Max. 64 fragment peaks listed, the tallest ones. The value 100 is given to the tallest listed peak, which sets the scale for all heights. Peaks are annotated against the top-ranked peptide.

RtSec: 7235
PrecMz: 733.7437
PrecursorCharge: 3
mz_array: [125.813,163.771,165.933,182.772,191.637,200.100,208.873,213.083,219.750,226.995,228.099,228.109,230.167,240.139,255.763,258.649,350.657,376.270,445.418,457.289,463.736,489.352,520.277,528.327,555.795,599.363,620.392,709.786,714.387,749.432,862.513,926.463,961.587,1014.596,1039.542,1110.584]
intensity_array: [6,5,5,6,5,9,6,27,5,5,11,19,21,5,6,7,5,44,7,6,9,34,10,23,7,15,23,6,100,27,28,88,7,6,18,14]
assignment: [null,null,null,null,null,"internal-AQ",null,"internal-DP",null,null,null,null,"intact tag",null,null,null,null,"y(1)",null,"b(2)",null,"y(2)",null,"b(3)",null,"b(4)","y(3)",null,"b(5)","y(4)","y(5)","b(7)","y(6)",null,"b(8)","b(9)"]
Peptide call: [+229.1629]-NLAADPDLAQVLEMLK[+229.1629] (confidence 0.99)
Mods: a TMT 6/10/11-plex tag on the N-terminus and a TMT 6/10/11-plex tag on K16 | Elemental formula: C92[13C]8H169N21[15N]2O29S | Theoretical neutral mass: 2198.2386 Da | Error: -13.3 ppm | Share of listed intensity explained: 77% | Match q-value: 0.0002 | Organism: Mus musculus | Measured neutral mass: 2198.209 Da

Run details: Organism of origin: Mus musculus. The protein sample was treated with trypsin for digestion. Spectra from Orbitrap Exploris 240, fragmentation method HCD.